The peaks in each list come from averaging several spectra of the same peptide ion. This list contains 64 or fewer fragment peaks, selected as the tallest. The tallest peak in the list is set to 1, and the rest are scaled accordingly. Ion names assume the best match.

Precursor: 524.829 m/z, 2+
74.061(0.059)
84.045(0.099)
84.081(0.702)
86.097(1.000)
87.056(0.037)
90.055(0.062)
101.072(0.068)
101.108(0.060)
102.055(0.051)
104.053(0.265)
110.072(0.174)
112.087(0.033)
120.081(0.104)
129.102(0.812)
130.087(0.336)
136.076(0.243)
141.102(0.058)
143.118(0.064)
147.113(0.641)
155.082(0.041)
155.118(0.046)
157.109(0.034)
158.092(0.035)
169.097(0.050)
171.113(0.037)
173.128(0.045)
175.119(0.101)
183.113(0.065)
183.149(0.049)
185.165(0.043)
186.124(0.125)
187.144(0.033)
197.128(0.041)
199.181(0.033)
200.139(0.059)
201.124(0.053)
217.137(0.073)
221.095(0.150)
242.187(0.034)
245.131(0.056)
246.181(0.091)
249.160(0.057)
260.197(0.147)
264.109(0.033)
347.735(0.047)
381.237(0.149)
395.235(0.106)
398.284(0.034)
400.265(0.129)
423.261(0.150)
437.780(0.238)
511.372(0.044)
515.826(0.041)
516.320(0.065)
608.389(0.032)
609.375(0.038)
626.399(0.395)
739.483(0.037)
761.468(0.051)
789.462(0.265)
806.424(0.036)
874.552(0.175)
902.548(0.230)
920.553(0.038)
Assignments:
imm. K-NH3: 84.081
imm. L/I: 86.097
imm. K: 101.108
imm. R-NH3: 112.087
y1-H2O: 129.102
y1-NH3: 130.087
imm. Y: 136.076
y1: 147.113
y2-H2O: 242.187
y2: 260.197
b6++: 395.235
b3: 398.284
y3: 423.261
b4: 511.372
p-H2O++: 515.826
p-NH3++: 516.320
b5-H2O: 608.389
b5-NH3: 609.375
b5: 626.399
a6: 761.468
b6: 789.462
a7: 874.552
b7: 902.548
What it could be:
* RKLLDYLK: very strong
Modifications: none
Backbone bonds with an ion: 5 of 7
Organism: Escherichia coli
Residues the ladder does not order: R1-L3

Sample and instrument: Species of origin: Escherichia coli. Fragmentation technique: HCD.